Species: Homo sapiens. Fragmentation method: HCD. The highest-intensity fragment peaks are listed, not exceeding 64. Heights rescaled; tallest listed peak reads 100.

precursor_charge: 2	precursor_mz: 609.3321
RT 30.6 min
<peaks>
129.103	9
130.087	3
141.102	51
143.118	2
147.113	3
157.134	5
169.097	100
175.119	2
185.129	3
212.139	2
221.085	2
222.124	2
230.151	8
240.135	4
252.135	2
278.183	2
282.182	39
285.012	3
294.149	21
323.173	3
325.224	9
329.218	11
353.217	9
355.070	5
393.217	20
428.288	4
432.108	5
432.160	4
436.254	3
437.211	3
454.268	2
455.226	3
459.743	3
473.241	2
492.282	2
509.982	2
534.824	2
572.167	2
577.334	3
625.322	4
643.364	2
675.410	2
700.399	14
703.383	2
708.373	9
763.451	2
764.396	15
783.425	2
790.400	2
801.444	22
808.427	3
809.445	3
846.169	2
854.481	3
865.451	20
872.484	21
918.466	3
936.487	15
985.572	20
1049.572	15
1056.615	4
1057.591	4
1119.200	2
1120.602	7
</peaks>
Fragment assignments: 147.11: y1, 294.15: y2, 393.22: y3, 492.28: y4, 764.40: y7, 865.45: y8, 936.49: y9, 1049.57: y10, 1120.60: y11, 169.10: b2, 282.18: b3, 353.22: b4, 454.27: b5, 625.32: b7, 129.10: y1-H2O, 130.09: y1-NH3, 230.15: y2-CH4SO, 329.22: y3-CH4SO, 428.29: y4-CH4SO, 700.40: y7-CH4SO, 801.44: y8-CH4SO, 872.48: y9-CH4SO, 918.47: y9-H2O, 459.74: y9-H2O^2, 985.57: y10-CH4SO, 436.25: b5-H2O, 708.37: b8-H2O, 808.43: b9-NH3, 141.10: a2, 325.22: a4, 577.33: precursor-CH4SO^2, 157.13: AL-CO internal, 185.13: AL internal
Shortlist:
1. PALATGNTVVM(ox)K (99%)
Modifications: oxidation on M11
Elemental formula: C52H92N14O17S
Error: +0.9 ppm
Bonds covered: 10 of 11
From protein: Aldehyde dehydrogenase X, mitochondrial (ALDH1B1, P30837)
Residues: 198-209
Organism: Homo sapiens
Order not shown by the fragments: G6-N7